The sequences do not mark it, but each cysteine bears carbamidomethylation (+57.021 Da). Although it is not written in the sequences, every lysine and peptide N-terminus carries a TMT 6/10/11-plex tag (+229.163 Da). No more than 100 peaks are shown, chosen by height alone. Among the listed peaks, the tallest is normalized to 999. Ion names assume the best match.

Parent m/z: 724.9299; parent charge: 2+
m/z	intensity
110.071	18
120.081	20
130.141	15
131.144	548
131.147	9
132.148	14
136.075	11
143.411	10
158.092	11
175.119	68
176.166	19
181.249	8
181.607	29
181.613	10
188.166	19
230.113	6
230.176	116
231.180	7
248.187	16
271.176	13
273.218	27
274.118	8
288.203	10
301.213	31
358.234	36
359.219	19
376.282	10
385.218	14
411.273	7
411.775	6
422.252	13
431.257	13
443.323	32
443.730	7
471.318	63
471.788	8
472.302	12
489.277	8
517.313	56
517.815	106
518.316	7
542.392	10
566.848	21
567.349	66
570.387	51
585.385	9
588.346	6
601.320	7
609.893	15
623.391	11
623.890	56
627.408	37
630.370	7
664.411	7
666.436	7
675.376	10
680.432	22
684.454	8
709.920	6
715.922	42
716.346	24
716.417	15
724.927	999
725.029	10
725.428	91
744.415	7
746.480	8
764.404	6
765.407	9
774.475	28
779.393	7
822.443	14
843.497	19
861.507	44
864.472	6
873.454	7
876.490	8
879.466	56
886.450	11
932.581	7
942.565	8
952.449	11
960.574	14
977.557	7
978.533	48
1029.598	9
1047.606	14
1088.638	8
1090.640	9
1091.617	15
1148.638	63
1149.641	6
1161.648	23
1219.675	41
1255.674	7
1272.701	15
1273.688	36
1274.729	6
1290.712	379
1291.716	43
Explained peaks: 175.12 = y(1) +R, 288.20 = y(2) +L, 489.28 = y(4) +SN, 588.35 = y(5) +V, 675.38 = y(6) +S, 822.44 = y(7) +F, 879.47 = y(8) +G, 978.53 = y(9) +V, 1091.62 = y(10) +L, 1148.64 = y(11) +G, 301.21 = b(1) +A, 358.23 = b(2) +G, 471.32 = b(3) +L, 570.39 = b(4) +V, 627.41 = b(5) +G, 774.48 = b(6) +F, 861.51 = b(7) +S, 960.57 = b(8) +V, 1047.61 = b(9) +S, 1161.65 = b(10) +N, 1274.73 = b(11) +L, 158.09 = y(1)-NH3, 271.18 = y(2)-NH3, 385.22 = y(3)-NH3, 843.50 = b(7)-H2O, 942.57 = b(8)-H2O, 1029.60 = b(9)-H2O, 443.32 = a(3), 746.48 = a(6), 932.58 = a(8), 715.92 = precursor-H2O++, 724.93 = precursor++, 120.08 = imm. F, 130.14 = reporter ion, 131.14 = reporter ion, 131.15 = reporter ion, 132.15 = reporter ion M+1, 716.42 = precursor-H2O++ M+1, 725.43 = precursor++ M+1, 1149.64 = y(11) M+1
Putative IDs:
#1 AGLVGFSVSNLR	0.99
Mods: only the fixed ones | Molecular formula: C62[13C]4H110N17[15N]O18 | Monoisotopic mass: 1447.8350 Da | Share of listed intensity explained: 63% | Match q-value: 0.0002 | Protein: Phosphoribosylformylglycinamidine synthase (purL, Q8XA46) | Organism: Escherichia coli | Observed mass: 1447.845 Da | Order taken from the database: none

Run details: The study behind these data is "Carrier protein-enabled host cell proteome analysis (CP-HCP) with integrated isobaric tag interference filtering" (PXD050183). In terms of species, the sample is from Escherichia coli. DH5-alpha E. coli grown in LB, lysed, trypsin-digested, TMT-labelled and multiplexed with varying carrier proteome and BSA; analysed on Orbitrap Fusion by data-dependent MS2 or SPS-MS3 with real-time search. Protease: trypsin. Spectra from Orbitrap Fusion, fragmentation method HCD.